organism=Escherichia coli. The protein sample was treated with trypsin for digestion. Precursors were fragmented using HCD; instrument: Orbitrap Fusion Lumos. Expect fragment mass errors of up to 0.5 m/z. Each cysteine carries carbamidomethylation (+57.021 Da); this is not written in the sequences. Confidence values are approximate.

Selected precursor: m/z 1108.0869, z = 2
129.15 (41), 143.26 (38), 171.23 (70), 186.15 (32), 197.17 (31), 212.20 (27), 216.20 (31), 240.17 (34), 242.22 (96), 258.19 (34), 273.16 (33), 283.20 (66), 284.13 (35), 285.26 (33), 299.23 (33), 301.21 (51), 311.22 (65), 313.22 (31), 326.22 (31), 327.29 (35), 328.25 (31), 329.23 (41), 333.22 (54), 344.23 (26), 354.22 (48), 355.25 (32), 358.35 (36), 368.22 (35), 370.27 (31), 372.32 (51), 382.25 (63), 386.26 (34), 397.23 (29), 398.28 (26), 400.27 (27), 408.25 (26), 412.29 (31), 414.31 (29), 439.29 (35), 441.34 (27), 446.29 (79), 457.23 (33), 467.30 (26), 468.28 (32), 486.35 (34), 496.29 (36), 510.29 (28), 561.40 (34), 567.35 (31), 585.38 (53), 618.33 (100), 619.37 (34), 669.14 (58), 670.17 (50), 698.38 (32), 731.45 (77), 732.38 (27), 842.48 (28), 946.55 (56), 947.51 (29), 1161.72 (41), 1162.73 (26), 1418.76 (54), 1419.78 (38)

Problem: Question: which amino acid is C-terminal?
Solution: K (lysine).

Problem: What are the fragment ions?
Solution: 618.33: y6 | 242.22: b3 | 446.29: y4 | 731.45: y7 | 171.23: b2 | 382.25: b5-H2O | 946.55: y9 | 333.22: y3 | 1418.76: y14 | 585.38: b8 | 372.32: a5 | 1161.72: y11 | 129.15: y1-H2O | 143.26: a2 | 1419.78: y14 isotope | 619.37: y6 isotope | 561.40: y5 | 698.38: b9 | 313.22: b4 | 567.35: b8-H2O | 947.51: y9 isotope | 510.29: b7-H2O | 842.48: y8-NH3 | 400.27: b5 | 732.38: y7 isotope | 1162.73: y11 isotope

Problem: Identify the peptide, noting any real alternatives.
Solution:
- VAAASAGGIVGSLSQSQLGDLGEK (prob. 99%)